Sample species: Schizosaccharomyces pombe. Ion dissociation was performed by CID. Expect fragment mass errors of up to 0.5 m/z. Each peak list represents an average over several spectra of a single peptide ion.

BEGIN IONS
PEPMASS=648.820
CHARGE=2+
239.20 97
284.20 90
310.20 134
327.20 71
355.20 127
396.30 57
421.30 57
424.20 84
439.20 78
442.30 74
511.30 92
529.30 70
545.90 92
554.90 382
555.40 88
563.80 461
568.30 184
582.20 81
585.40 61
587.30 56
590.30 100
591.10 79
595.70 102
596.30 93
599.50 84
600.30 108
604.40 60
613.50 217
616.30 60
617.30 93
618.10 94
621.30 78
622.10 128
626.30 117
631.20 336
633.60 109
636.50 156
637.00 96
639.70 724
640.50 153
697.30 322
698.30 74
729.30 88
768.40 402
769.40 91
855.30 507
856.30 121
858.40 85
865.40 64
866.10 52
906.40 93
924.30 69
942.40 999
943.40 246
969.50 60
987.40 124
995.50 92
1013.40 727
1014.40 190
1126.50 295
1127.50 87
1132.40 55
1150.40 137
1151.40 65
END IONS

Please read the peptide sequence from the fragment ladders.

A precursor at m/z 648.820 with charge 2+ means a neutral mass of 1295.625 Da.

y ladder (C-terminus first), start = water + proton (19.018):
y2 310.20: +291.18 = a mass that would fit K/Q + Y
y3 439.20: +129.00 = E
y4 568.30: +129.10 = E
y5 697.30: +129.00 = E
y6 768.40: +71.10 = A
y7 855.30: +86.90 = S
y8 942.40: +87.10 = S
y9 1013.40: +71.00 = A
y10 1126.50: +113.10 = L/I
The whole peptide (MH+) lies 170.13 above the last y ion, matching a mass that would fit A + V, or G + L/I

Reading the b ions from the N-terminus, with a proton (1.007) as the start:
b? 284.20: +283.19 = a mass that would fit P + W
b? 355.20: +71.00 = A
b? 442.30: +87.10 = S
b? 529.30: +87.00 = S
b? 600.30: +71.00 = A
b? 729.30: +129.00 = E
b? 858.40: +129.10 = E
b? 987.40: +129.00 = E
b? 1150.40: +163.00 = Y
From the last b ion to the whole peptide (MH+ - H2O): 128.22 = K/Q

Reading, N- to C-terminus: [170.13]LASSAEEEY(K/Q) (unresolved stretches are given as masses). L stands for leucine or isoleucine, which have the same mass.

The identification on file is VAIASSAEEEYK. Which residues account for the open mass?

170.13 Da is VA, whose residues add up to 170.106.
Calculated mass 1295.625 Da; observed 1295.625 Da.

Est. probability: 0.99
Identified fragments: y2 (310.20), y3 (439.20), y4 (568.30), y5 (697.30), y6 (768.40), y7 (855.30), y8 (942.40), y9 (1013.40), y10 (1126.50), y10^2 (563.80), y11^2 (599.50), b3 (284.20), b4 (355.20), b5 (442.30), b6 (529.30), b7 (600.30), b8 (729.30), b9 (858.40), b10 (987.40), b11 (1150.40), y3-H2O (421.30), y8-H2O (924.30), y10-H2O^2 (554.90), b5-H2O (424.20), b6-H2O (511.30), b7-H2O (582.20), b10-H2O (969.50), b11-H2O (1132.40), a4 (327.20), precursor-H2O^2 (639.70), y5 13C (698.30), y6 13C (769.40), y7 13C (856.30), y8 13C (943.40), y9 13C (1014.40), y10 13C (1127.50), b11 13C (1151.40)